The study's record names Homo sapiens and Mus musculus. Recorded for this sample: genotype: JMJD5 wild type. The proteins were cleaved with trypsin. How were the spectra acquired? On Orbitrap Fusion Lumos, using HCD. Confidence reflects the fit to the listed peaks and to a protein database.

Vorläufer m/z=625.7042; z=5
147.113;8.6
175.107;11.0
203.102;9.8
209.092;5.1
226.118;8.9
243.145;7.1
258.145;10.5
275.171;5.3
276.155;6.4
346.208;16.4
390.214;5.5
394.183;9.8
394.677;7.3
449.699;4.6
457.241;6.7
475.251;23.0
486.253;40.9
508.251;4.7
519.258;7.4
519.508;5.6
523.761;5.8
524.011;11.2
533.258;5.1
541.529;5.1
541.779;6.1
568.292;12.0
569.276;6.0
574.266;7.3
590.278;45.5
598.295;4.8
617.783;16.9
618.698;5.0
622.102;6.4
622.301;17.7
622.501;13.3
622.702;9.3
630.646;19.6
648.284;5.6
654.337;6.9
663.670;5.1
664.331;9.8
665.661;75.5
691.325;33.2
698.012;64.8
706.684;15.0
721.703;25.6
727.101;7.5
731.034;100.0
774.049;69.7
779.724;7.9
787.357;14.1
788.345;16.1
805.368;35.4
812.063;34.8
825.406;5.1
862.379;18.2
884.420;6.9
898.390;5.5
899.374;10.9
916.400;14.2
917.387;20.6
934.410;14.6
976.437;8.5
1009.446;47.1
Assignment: TTGYSDRPTARRKPDYEPVENTDEAQK
ID confidence: strong, 90%
Chemical formula: C131H206N40O49
Backbone bonds with an ion: 12 of 26
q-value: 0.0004
Species: Homo sapiens
Assigned peaks:
147.113;8.6 y1
175.107;11.0 a2
203.102;9.8 b2
209.092;5.1 ?
226.118;8.9 ?
243.145;7.1 ?
258.145;10.5 y2-NH3
275.171;5.3 y2
276.155;6.4 ?
346.208;16.4 y3
390.214;5.5 ?
394.183;9.8 y7-H2O++
394.677;7.3 y7-NH3++
449.699;4.6 ?
457.241;6.7 y4-H2O
475.251;23.0 y4
486.253;40.9 ?
508.251;4.7 ?
519.258;7.4 ?
519.508;5.6 ?
523.761;5.8 ?
524.011;11.2 ?
533.258;5.1 ?
541.529;5.1 ?
541.779;6.1 ?
568.292;12.0 b15+++
569.276;6.0 ?
574.266;7.3 ?
590.278;45.5 y5
598.295;4.8 ?
617.783;16.9 ?
618.698;5.0 ?
622.102;6.4 precursor-H2O^5
622.301;17.7 precursor-NH3^5
622.501;13.3 precursor-NH3^5 isotope
622.702;9.3 precursor-NH3^5 2nd isotope
630.646;19.6 ?
648.284;5.6 ?
654.337;6.9 ?
663.670;5.1 ?
664.331;9.8 ?
665.661;75.5 b17+++
691.325;33.2 y6
698.012;64.8 b18+++
706.684;15.0 ?
721.703;25.6 ?
727.101;7.5 ?
731.034;100.0 b19+++
774.049;69.7 b20+++
779.724;7.9 ?
787.357;14.1 y7-H2O
788.345;16.1 y7-NH3
805.368;35.4 y7
812.063;34.8 b21+++
825.406;5.1 ?
862.379;18.2 ?
884.420;6.9 ?
898.390;5.5 ?
899.374;10.9 ?
916.400;14.2 y8-H2O
917.387;20.6 y8-NH3
934.410;14.6 y8
976.437;8.5 ?
1009.446;47.1 ?
Probably mixed in: NKFDVDAADEK/2 at m/z 626.30, with b2 243.145, y2 276.155, b3 390.214, y5 533.258, y6 648.284, y8 862.379, b9 976.437, y9 1009.446